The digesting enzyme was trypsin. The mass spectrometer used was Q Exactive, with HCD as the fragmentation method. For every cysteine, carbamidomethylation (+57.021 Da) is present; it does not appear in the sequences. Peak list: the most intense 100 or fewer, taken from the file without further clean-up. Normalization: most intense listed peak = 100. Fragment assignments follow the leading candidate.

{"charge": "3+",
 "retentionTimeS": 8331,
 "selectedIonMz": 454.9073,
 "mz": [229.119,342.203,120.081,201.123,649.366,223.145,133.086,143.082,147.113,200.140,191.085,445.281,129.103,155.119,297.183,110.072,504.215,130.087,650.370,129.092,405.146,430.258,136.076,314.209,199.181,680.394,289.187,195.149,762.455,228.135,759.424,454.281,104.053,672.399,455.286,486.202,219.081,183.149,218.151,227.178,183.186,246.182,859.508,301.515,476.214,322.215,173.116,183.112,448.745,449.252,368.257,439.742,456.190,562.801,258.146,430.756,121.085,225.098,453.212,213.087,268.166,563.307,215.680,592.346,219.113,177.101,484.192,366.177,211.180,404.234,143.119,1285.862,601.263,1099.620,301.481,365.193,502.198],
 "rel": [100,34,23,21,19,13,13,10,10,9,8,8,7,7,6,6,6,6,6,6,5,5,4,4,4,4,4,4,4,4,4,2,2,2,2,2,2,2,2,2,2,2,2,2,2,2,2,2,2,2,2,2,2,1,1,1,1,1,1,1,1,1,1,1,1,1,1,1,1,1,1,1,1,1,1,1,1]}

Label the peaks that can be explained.
147.113 y1, 218.151 y2, 289.187 y3, 445.281 y5, 223.145 y5^2, 592.346 y6, 649.366 y7, 762.455 y8, 859.508 y9, 430.258 y9^2, 219.081 b2, 405.146 b4, 504.215 b5, 601.263 b6, 129.103 y1-H2O, 130.087 y1-NH3, 200.140 y2-H2O, 201.123 y2-NH3, 486.202 b5-H2O, 191.085 a2, 228.135 int. GVA, 268.166 int. PLG, 104.053 imm. M, 120.081 imm. F, 121.085 imm. F iso1, 430.756 y9^2 iso1, 650.370 y7 iso1

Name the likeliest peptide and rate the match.
SMADVPLGFGVAAK
Confidence in the match: 99%

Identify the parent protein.
60S ribosome subunit biogenesis protein NIP7 homolog (Nip7, Q9WV50, Rattus norvegicus), residues 135 to 148 (not unique: other genes encoding it, 2).